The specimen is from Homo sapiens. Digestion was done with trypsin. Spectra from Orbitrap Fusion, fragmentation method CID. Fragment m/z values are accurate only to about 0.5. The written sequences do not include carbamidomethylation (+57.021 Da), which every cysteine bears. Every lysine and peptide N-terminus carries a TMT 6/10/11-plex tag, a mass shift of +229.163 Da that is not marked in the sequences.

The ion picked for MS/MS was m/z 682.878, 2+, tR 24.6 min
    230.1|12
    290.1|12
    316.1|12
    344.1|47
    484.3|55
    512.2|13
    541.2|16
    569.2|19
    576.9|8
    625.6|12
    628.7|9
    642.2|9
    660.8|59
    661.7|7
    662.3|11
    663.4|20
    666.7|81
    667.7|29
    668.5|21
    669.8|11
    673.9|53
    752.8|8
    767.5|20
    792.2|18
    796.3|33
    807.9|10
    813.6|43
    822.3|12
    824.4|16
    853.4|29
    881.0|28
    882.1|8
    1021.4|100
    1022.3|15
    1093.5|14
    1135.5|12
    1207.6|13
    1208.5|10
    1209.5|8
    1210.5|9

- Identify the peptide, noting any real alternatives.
  NPAGPSAPATPR (99%)

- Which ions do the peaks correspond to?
  316.1 a1, 344.1 b1, 484.3 a3, 512.2 b3, 541.2 y5, 569.2 b4, 673.9 precursor-H2O++, 796.3 y8, 824.4 b7, 853.4 y9, 1021.4 y11, 1022.3 y11 M+1, 1093.5 b10

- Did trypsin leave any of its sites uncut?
  No missed sites.

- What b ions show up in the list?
  b1, b3, b4, b7 and b10.

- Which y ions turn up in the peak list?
  y5, y8, y9 and y11.

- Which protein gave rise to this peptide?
  Sodium- and chloride-dependent GABA transporter 2 (SLC6A13, Q9NSD5), residues 578 to 589.